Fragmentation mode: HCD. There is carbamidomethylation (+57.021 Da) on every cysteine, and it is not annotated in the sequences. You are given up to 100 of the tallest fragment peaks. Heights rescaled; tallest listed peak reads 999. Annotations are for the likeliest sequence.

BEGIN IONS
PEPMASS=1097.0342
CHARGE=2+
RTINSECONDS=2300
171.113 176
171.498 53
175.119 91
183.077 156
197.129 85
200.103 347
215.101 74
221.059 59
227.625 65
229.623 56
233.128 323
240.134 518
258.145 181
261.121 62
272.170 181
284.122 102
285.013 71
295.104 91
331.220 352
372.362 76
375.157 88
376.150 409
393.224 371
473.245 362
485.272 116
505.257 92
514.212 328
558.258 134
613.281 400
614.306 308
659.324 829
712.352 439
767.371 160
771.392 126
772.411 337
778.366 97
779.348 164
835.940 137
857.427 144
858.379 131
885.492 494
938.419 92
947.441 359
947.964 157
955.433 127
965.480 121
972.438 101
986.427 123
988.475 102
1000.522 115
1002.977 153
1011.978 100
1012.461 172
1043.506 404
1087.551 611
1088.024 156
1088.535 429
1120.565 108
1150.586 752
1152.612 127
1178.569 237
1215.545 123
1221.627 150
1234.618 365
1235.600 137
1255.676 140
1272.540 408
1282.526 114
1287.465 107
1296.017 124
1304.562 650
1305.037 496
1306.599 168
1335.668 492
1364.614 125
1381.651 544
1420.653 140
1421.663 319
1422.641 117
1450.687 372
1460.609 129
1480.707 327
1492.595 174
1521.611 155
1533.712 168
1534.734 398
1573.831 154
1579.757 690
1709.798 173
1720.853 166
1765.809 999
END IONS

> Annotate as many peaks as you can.
175.12 → y1 +R
272.17 → y2 +P
473.25 → y4 +SN
659.32 → y5 +W
772.41 → y6 +I
885.49 → y7 +L
1000.52 → y8 +D
1087.55 → y9 +S
1234.62 → y10 +F
1335.67 → y11 +T
1450.69 → y12 +D
1579.76 → y13 +E
1765.81 → y15 +GE
947.44 → y16²⁺ +K
1011.98 → y17²⁺ +E
171.11 → b2 +AV
485.27 → b5 +EKG
614.31 → b6 +E
858.38 → b8 +ED
1534.73 → b14
1002.98 → y17-H2O²⁺
1088.02 → prec-H2O²⁺

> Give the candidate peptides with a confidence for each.
1. AVEKGEEDTFSDLIWSNPR 90%

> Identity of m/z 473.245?
m/z 473.245 is identified as y4, representing the last 4 residues (SNPR), charge 1+.